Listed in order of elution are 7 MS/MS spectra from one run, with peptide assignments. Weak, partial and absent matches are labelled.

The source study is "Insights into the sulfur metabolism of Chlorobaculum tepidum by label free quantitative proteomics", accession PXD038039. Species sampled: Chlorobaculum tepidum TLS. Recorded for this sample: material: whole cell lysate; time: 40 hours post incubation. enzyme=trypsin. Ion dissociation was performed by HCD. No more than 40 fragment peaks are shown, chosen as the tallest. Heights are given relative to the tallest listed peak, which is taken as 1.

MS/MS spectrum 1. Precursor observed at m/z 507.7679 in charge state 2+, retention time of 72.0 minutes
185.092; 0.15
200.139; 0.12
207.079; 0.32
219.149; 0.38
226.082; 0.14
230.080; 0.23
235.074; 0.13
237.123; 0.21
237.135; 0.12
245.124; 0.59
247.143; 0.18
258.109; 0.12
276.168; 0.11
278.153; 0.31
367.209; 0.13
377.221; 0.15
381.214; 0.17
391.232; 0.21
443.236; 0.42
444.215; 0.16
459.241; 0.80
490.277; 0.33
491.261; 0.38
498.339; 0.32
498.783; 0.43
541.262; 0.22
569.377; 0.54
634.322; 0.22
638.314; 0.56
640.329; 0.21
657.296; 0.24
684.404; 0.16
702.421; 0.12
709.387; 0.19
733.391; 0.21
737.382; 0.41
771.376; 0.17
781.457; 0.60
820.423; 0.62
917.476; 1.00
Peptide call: no confident match

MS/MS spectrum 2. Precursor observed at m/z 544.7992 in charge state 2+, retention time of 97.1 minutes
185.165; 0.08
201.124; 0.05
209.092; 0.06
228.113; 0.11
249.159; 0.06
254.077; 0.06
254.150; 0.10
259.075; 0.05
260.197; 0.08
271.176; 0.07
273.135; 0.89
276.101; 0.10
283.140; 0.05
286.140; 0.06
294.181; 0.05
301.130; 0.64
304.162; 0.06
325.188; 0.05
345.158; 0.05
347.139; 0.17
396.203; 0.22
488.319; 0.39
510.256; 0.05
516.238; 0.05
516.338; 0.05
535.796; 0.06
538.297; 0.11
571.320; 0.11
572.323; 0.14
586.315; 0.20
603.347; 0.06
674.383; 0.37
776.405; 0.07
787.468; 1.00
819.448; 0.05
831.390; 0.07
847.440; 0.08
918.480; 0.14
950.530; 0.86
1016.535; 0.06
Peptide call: unassigned
A peptide near this m/z would explain some peaks: HYLADTVLR, 2+, precursor 544.30. Ions: b2 301.130, y4 488.319, y5 603.347, y6 674.383, y7 787.468, y8 950.530

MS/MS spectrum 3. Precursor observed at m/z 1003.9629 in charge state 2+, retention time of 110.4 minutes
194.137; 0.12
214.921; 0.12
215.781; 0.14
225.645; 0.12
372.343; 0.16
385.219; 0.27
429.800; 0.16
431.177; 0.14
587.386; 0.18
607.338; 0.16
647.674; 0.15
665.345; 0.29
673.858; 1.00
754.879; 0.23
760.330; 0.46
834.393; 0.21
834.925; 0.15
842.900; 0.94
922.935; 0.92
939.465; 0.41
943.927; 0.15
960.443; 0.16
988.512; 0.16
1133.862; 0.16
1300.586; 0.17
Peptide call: unknown

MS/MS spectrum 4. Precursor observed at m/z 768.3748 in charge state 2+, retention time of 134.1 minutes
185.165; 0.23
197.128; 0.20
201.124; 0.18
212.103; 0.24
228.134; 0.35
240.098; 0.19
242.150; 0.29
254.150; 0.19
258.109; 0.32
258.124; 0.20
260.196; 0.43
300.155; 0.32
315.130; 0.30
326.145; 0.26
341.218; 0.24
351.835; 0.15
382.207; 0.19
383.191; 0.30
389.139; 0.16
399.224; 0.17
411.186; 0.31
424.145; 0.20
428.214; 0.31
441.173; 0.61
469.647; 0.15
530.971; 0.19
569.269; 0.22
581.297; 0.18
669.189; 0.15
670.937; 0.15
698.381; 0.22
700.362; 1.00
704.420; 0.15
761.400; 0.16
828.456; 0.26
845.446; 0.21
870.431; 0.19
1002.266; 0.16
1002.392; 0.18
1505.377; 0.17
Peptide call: none found

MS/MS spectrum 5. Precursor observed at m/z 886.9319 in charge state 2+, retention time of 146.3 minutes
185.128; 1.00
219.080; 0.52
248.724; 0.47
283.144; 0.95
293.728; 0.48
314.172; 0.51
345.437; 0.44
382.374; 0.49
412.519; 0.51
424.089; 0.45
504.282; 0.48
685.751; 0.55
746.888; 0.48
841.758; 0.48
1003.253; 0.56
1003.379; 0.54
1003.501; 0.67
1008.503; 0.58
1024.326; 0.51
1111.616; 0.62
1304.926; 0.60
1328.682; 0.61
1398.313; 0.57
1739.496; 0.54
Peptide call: no confident match

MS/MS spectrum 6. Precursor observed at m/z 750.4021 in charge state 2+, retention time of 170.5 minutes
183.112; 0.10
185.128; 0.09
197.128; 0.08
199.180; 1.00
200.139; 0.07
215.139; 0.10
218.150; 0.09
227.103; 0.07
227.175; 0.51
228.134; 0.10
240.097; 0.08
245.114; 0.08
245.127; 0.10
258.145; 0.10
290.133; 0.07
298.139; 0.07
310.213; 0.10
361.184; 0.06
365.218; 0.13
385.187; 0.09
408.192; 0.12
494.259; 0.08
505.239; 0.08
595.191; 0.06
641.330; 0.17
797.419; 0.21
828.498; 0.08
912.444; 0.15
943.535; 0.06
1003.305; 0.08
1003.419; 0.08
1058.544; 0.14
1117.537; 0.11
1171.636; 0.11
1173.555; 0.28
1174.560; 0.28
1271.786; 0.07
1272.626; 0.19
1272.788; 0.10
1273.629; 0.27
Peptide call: not identified
A peptide near this m/z would explain some peaks: LIVGGFDGVFEFAK, 2+, precursor 749.90. Ions: y2 218.150, b2 227.175, y3 365.218, y4 494.259, y5 641.330, y7 797.419, y8 912.444, y11 1173.555, y12 1272.626

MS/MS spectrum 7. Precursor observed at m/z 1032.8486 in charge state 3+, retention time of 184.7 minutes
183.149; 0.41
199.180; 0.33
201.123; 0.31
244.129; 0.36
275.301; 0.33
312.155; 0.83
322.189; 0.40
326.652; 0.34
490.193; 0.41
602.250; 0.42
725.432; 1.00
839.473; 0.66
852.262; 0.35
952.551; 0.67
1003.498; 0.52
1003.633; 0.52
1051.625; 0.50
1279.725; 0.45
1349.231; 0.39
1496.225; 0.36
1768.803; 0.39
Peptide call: no reliable match